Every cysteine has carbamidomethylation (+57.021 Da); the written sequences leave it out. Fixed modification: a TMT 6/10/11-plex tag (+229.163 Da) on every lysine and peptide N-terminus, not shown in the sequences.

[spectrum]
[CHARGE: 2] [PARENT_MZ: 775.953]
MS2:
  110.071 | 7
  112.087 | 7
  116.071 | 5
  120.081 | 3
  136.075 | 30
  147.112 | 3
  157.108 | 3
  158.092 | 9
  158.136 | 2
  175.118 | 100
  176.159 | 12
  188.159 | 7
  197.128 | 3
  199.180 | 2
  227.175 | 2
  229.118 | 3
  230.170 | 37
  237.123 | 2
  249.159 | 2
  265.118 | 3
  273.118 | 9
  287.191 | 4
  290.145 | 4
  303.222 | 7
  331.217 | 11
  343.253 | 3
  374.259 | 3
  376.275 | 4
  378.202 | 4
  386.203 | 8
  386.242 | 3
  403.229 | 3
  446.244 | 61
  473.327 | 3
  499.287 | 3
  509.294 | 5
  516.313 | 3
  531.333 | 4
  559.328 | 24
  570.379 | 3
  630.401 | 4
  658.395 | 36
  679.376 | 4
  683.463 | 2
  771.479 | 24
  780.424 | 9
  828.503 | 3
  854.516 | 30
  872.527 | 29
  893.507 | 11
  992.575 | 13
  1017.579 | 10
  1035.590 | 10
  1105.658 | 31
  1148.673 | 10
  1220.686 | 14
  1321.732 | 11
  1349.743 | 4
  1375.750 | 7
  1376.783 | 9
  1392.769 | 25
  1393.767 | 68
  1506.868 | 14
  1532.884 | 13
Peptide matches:
- TDIVITYLLDR, 99%
Mods: only the fixed ones
Share of listed intensity explained: 73%
Residues the ladder does not order: none
Annotated peaks: 175.118 [y1], 290.145 [y2], 403.229 [y3], 516.313 [y4], 679.376 [y5], 780.424 [y6], 893.507 [y7], 992.575 [y8], 1105.658 [y9], 1220.686 [y10], 331.217 [b1], 446.244 [b2], 559.328 [b3], 658.395 [b4], 771.479 [b5], 872.527 [b6], 1035.590 [b7], 1148.673 [b8], 1376.783 [b10], 157.108 [y1-H2O], 158.092 [y1-NH3], 273.118 [y2-NH3], 386.203 [y3-NH3], 499.287 [y4-NH3], 854.516 [b6-H2O], 1017.579 [b7-H2O], 303.222 [a1], 531.333 [a3], 630.401 [a4], 199.180 [int(LL-CO)], 227.175 [int(LL)], 229.118 [int(DI)], 237.123 [int(TY-CO)], 265.118 [int(TY)], 378.202 [int(ITY)], 112.087 [imm. R-NH3], 136.075 [imm. Y], 230.170 [tag ion]

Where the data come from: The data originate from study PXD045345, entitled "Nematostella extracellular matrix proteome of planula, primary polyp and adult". The sample was sourced from Nematostella vectensis. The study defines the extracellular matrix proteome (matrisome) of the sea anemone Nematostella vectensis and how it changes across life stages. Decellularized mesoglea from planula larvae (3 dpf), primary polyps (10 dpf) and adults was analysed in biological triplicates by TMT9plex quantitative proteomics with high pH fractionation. Sample conditions: material: decellularized mesoglea (extracellular matrix). Digestion of the proteins employed trypsin. Source instrument: Q Exactive.